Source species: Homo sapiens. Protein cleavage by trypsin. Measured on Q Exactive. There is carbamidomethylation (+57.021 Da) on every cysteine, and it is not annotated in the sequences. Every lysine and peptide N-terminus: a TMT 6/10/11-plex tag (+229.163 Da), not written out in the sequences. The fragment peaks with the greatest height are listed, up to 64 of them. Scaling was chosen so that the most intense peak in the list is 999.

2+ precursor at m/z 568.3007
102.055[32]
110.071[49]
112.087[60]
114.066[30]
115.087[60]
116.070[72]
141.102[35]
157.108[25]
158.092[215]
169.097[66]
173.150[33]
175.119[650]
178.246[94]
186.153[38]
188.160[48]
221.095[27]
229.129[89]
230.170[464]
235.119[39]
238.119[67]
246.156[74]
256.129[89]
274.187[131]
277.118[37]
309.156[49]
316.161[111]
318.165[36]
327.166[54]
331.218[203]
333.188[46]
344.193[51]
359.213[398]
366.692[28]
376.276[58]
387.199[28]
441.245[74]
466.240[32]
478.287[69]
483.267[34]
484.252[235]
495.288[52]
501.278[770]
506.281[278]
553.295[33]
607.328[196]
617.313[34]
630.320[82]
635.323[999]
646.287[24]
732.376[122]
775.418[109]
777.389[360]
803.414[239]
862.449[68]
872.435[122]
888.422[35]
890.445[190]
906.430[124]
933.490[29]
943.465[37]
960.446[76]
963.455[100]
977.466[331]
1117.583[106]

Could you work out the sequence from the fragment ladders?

Neutral mass 1134.587 Da (precursor m/z 568.3007, 2+).

y ladder as read from the C-terminus, with water plus a proton (19.018) as the base:
y1 175.119: +156.101 = R
y2 246.156: +71.037 = A
y3 333.188: +87.032 = S
y5 501.278: +168.090 = a gap consistent with A + P
y6 630.320: +129.042 = E
y7 777.389: +147.069 = F
The last y ion falls 358.21 short of MH+, which corresponds to E with the terminal +229.16

b series (read from the N-terminus; start 1.007, a proton):
b1 359.213: +358.206 = E with the terminal +229.16
b2 506.281: +147.068 = F
b3 635.323: +129.042 = E
b4 732.376: +97.053 = P
b5 803.414: +71.038 = A
b6 890.445: +87.031 = S
End of the b ladder to MH+ - H2O: 227.14 = a gap consistent with A + R, or L/I + N, or Q + V

The matched peptide reads EFEPASAR and has a calculated mass of 1134.587 Da.

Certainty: very strong
Peaks accounted for: 102.055: E immonium | 112.087: R-NH3 immonium | 141.102: internal PA-CO | 157.108: y1-H2O | 158.092: y1-NH3 | 169.097: internal PA | 175.119: y1 | 229.129: y2-NH3 | 230.170: tag ion | 238.119: internal PAS-H2O | 246.156: y2 | 256.129: internal PAS | 277.118: internal FE | 316.161: y3-NH3 | 327.166: internal PASA | 331.218: a1 | 333.188: y3 | 359.213: b1 | 387.199: y4-NH3 | 478.287: a2 | 483.267: y5-H2O | 484.252: y5-NH3 | 501.278: y5 | 506.281: b2 | 607.328: a3 | 617.313: b3-H2O | 630.320: y6 | 635.323: b3 | 732.376: b4 | 775.418: a5 | 777.389: y7 | 803.414: b5 | 862.449: a6 | 872.435: b6-H2O | 890.445: b6 | 943.465: b7-H2O